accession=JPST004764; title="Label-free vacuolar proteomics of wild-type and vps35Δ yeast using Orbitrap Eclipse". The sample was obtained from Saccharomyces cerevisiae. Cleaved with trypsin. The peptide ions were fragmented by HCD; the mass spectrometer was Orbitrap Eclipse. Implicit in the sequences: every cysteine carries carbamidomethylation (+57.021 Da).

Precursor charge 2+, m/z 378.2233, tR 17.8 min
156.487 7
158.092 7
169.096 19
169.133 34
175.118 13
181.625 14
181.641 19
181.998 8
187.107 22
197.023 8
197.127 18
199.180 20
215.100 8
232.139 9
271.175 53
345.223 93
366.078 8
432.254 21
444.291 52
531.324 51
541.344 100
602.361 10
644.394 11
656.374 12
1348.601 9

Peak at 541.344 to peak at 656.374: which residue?
Gap 115.030: aspartate (D), residue mass 115.027.

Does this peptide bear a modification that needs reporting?
The answer is no.

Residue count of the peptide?
Peptide length = 7 residues.

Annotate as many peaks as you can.
175.118 is y1 +R, 232.139 is y2 +G, 345.223 is y3 +L, 444.291 is y4 +V, 541.344 is y5 +P, 271.175 is y5^2+, 656.374 is y6 +D, 215.100 is b2 +VD, 158.092 is y1-NH3, 187.107 is a2, 169.133 is internal PV-CO, 197.127 is internal PV

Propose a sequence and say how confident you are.
VDPVLGR, probability 0.99